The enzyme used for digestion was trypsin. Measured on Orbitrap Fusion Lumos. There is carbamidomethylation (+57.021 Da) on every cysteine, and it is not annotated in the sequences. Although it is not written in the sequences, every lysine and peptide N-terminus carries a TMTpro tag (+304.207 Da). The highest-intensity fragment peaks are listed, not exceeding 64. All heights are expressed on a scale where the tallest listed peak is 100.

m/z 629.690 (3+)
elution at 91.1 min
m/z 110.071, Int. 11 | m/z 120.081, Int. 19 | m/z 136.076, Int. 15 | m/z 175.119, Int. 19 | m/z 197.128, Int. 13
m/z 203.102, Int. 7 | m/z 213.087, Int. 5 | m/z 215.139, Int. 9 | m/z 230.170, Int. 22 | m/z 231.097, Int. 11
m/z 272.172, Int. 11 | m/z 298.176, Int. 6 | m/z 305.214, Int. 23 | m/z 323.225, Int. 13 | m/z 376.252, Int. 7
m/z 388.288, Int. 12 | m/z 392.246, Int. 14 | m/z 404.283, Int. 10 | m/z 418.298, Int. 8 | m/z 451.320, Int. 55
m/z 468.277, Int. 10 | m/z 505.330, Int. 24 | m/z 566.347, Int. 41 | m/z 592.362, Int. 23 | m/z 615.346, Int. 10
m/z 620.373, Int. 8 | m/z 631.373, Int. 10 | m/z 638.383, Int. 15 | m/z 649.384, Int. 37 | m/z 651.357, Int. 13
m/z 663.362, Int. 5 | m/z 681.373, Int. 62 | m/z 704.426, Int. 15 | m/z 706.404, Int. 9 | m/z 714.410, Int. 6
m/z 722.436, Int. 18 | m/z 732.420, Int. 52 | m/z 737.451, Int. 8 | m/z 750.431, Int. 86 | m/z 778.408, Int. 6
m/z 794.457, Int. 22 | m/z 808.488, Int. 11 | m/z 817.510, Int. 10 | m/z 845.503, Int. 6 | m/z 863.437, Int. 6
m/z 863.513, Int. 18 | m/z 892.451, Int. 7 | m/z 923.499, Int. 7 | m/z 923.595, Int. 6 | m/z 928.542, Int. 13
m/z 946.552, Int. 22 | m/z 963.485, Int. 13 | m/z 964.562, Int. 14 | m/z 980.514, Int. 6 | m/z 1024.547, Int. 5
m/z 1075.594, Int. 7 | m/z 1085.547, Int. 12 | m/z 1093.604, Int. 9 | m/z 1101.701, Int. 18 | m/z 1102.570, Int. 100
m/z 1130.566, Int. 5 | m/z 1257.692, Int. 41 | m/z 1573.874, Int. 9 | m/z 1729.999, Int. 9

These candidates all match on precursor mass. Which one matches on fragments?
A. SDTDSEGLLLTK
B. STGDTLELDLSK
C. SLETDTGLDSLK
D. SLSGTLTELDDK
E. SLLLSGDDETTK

Result: D, SLSGTLTELDDK. Matched b and y ions: 2 for A, 2 for B, 3 for C, 14 for D and 3 for E.

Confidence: 99%
Matched peaks: 750.431: b5 | 681.373: y3 | 451.320: y1 | 732.420: b5-H2O | 566.347: y2 | 649.384: b4 | 505.330: b2 | 305.214: tag ion | 592.362: b3 | 946.552: b7-H2O | 794.457: y4 | 863.513: b6 | 722.436: a5 | 964.562: b7 | 392.246: b1 | 197.128: int. TL-H2O | 231.097: int. TE | 631.373: b4-H2O | 1093.604: b8 | 215.139: int. TL | 923.499: y5 | 1075.594: b8-H2O | 203.102: int. TE-CO | 845.503: b6-H2O | 663.362: y3-H2O | 213.087: int. TE-H2O | 1024.547: y6